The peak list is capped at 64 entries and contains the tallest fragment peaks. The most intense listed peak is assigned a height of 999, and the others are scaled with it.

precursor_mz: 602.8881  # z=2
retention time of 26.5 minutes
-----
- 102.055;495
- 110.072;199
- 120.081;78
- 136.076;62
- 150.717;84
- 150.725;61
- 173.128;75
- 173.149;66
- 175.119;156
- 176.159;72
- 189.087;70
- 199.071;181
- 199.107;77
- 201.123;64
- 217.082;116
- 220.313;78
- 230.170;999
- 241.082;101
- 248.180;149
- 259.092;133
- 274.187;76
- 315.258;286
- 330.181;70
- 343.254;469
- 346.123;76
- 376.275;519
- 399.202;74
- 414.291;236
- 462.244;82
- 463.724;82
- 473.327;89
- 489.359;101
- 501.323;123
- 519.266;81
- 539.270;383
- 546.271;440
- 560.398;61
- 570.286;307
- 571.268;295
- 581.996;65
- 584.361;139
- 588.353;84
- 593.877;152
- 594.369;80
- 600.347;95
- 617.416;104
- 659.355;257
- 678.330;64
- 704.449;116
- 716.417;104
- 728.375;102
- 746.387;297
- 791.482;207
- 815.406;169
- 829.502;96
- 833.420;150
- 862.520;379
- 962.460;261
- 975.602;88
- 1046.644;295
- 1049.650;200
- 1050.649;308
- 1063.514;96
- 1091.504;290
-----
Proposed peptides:
* (tmt)-IASSGALK(tmt) - 0.99
Mods: a TMT 6/10/11-plex tag on the N-terminus and a TMT 6/10/11-plex tag on K8
Elemental formula: C48[13C]8H99N11[15N]2O15
Theoretical neutral mass: 1203.7593 Da
Matched intensity: 37%
Backbone bonds with an ion: 7 of 7
Fragment annotation:
230.170,cleaved tag
315.258,a1
343.254,b1
376.275,y1
414.291,b2
473.327,a3
489.359,y2
501.323,b3
560.398,y3
588.353,b4
593.877,prec-H2O^2+
594.369,prec-NH3^2+
617.416,y4
704.449,y5
716.417,b6
791.482,y6
829.502,b7
862.520,y7

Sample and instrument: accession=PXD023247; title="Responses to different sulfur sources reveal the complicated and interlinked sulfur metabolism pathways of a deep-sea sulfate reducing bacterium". The sample originates from Oceanidesulfovibrio marinus. Sample details: run type: fraction series; strain: CS1; material: cells. The proteins had been digested by trypsin. Acquisition details: instrument Q Exactive Plus, fragmentation HCD.